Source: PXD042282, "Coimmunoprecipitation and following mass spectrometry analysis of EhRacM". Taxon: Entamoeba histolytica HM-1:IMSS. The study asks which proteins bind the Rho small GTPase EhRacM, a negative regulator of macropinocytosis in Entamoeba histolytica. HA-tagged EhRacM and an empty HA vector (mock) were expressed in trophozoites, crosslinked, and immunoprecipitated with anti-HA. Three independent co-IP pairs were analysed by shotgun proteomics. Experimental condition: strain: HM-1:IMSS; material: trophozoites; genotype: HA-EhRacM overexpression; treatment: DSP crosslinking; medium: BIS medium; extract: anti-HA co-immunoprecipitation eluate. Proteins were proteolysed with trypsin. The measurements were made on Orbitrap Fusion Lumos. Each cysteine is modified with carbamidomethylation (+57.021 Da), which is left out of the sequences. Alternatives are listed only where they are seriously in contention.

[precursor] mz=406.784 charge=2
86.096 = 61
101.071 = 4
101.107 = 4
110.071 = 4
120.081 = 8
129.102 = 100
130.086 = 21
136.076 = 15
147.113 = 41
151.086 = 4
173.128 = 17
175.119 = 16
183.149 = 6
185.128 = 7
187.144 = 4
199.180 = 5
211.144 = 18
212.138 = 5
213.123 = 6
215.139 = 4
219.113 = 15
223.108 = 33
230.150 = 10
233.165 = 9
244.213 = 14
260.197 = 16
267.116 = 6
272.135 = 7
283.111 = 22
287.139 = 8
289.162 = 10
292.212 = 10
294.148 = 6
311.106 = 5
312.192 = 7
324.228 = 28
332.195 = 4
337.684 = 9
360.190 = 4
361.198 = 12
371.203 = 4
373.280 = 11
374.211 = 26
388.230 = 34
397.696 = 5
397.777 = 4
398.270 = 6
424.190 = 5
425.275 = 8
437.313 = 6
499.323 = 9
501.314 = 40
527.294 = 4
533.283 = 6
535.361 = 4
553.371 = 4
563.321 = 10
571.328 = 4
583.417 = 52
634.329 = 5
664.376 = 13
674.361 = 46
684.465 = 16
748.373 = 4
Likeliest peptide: KTPIIIK
Probability: 99%
Could also be: none close
Mods: none
Monoisotopic mass: 811.5531 Da
Share of listed intensity explained: 46%
Cleavages seen: 5 of 6
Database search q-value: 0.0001
Organism: Entamoeba histolytica
Order not shown by the fragments: P3-I4
Explained peaks:
- y1, 147.113
- y2, 260.197
- y3, 373.280
- y5, 583.417
- y5^2+, 292.212
- y6, 684.465
- b2, 230.150
- b5, 553.371
- y1-H2O, 129.102
- y1-NH3, 130.086
- b2-H2O, 212.138
- b2-NH3, 213.123
- b5-H2O, 535.361
- a1, 101.107
- precursor-H2O^2+, 397.777
- precursor-NH3^2+, 398.270
- int(TPI), 312.192
- int(PII), 324.228
- int(TPII), 425.275
- int(PIII), 437.313
- L/I immonium, 86.096